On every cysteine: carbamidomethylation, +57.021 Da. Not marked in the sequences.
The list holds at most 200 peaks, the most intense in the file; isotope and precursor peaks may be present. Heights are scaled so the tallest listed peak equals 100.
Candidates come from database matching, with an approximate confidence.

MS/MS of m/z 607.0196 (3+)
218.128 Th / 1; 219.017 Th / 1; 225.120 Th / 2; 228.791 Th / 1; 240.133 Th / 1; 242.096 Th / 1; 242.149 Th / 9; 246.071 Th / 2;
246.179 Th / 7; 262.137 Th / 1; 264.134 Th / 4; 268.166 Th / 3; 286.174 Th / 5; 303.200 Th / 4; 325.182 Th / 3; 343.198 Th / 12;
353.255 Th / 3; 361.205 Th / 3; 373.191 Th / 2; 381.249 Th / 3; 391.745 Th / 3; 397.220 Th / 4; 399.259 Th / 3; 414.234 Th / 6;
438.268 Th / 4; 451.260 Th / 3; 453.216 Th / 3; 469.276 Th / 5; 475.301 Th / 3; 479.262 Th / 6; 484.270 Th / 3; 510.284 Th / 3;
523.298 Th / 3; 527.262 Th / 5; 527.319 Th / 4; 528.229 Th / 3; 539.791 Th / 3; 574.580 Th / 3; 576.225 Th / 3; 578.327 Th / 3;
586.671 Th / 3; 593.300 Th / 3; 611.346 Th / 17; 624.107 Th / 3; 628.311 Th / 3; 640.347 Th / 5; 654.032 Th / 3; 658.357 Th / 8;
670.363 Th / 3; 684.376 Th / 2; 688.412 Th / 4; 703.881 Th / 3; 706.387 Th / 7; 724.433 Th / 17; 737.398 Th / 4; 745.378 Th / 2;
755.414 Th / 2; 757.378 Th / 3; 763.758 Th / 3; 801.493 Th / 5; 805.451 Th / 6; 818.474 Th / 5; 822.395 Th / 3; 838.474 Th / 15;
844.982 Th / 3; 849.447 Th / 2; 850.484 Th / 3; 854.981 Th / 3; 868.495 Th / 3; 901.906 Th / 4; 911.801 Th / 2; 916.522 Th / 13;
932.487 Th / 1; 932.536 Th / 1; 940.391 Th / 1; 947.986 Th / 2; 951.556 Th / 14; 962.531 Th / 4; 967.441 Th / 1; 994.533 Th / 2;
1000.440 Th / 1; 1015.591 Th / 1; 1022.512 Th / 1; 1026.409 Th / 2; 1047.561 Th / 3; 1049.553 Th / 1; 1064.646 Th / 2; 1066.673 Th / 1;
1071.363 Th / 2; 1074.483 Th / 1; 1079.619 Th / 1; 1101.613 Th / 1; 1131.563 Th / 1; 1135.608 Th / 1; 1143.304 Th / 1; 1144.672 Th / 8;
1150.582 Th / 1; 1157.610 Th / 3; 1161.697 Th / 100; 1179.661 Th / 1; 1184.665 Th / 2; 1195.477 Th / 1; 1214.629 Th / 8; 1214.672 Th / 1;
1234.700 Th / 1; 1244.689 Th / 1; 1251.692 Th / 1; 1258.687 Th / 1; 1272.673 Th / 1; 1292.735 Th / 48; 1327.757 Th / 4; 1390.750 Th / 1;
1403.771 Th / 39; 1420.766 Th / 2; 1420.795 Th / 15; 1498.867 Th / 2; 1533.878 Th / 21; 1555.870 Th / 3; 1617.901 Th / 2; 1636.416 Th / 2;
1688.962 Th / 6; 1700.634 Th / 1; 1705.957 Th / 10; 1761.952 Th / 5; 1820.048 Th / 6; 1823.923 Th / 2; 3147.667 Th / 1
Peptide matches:
1. IATLQMPLLNLHLDVK (0.99)
Elemental formula: C83H143N21O22S
Precursor mass error: -3.7 ppm
Intensity explained: 64%
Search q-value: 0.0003
Protein: COMM domain-containing protein 8 (Commd8, Q9CZG3)
Location: 133-148
Taxon: Mus musculus
Peak labels: y2 (246.179), y3 (361.205), y5 (611.346), y6 (724.433), y7 (838.474), y8 (951.556), y9 (1064.646), y10 (1161.697), y11 (1292.735), y12 (1420.795), y13 (1533.878), y15 (1705.957), b3 (286.174), b4 (399.259), b5 (527.319), b6 (658.357), b7 (755.414), b8 (868.495), y3-H2O (343.198), y10-NH3 (1144.672), y12-NH3 (1403.771), y14-NH3 (1617.901), y15-NH3++ (844.982), b3-H2O (268.166), b4-H2O (381.249), b5-NH3 (510.284), b6-H2O (640.347), b7-H2O (737.398), b8-H2O (850.484), b12-H2O (1327.757), b14-H2O (1555.870), int LQ (242.149), int LQM (373.191), int ATLQ (414.234), int PLLN (438.268), int LHLD (479.262), int PLLNLH (688.412)

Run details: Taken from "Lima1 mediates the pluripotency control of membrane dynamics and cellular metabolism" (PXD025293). Organism: Mus musculus. Experimental condition: treatment: proximity-dependent biotinylation of Lima1 interactors; extract: anti-biotin antibody enrichment of biotinylated peptides. The protease used was trypsin. Spectrometer: timsTOF Pro. The software merged each recognised isotope cluster into one peak at charge 1.